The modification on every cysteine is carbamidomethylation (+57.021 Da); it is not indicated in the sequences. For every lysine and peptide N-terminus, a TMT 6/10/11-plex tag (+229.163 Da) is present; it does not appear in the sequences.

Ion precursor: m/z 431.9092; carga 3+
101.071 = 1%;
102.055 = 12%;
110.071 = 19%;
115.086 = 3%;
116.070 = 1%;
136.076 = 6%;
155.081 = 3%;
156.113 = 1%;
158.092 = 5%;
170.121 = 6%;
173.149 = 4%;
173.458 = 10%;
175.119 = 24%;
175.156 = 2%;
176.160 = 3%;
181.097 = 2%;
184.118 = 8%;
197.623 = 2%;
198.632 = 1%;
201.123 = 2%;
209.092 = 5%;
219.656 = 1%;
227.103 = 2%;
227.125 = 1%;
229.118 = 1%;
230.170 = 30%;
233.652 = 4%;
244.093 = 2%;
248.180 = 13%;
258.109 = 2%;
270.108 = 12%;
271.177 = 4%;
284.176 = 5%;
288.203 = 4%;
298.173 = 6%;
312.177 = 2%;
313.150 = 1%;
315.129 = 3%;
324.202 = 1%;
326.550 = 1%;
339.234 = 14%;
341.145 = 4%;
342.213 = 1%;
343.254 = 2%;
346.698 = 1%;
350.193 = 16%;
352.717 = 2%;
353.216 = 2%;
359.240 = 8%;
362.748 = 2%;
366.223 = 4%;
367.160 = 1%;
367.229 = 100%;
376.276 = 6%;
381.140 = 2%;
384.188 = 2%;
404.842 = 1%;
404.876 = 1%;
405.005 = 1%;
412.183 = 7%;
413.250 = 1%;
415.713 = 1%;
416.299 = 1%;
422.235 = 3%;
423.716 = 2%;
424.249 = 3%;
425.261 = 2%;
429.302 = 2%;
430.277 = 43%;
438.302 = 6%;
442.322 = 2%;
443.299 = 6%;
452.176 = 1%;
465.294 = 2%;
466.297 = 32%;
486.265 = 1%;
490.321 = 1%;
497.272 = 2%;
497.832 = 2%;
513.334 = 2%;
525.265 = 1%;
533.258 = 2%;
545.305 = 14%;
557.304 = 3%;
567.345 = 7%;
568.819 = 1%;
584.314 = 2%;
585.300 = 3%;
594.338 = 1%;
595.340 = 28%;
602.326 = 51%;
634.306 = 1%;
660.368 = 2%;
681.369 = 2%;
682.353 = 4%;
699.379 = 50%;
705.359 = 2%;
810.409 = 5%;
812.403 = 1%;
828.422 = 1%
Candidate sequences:
1. HVEPGN(+0.98)AAIR	0.99
Modified residues: deamidation on N6; Error: +1.4 ppm; Share of listed intensity explained: 80%; Bond coverage: 9 of 9; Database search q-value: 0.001; Protein: Hydroxyacylglutathione hydrolase, mitochondrial (HAGH, Q16775); Location: 233-242; Residues whose order the peaks leave open: none
Interpreted peaks: 175.119: y1 | 288.203: y2 | 359.240: y3 | 430.277: y4 | 545.305: y5 | 602.326: y6 | 699.379: y7 | 350.193: y7(2+) | 828.422: y8 | 367.229: b1 | 184.118: b1(2+) | 466.297: b2 | 233.652: b2(2+) | 595.340: b3 | 298.173: b3(2+) | 346.698: b4(2+) | 158.092: y1-NH3 | 271.177: y2-NH3 | 342.213: y3-NH3 | 413.250: y4-NH3 | 585.300: y6-NH3 | 682.353: y7-NH3 | 810.409: y8-H2O | 423.716: b6-H2O(2+) | 339.234: a1 | 438.302: a2 | 567.345: a3 | 155.081: internal-PG | 201.123: internal-VE-CO | 209.092: internal-EP-H2O | 227.103: internal-EP | 229.118: internal-VE | 244.093: internal-GN(+0.98)A | 258.109: internal-N(+0.98)AA | 270.108: internal-PGN(+0.98) | 315.129: internal-GN(+0.98)AA | 341.145: internal-PGN(+0.98)A | 412.183: internal-PGN(+0.98)AA | 525.265: internal-PGN(+0.98)AAI | 102.055: imm. E | 110.071: imm. H | 230.170: cleaved tag

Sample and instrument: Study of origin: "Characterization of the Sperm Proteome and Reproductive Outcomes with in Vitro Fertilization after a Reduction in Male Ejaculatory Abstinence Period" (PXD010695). Organism: Homo sapiens. Proteolysis: trypsin. Recorded with HCD fragmentation (instrument: Orbitrap Fusion).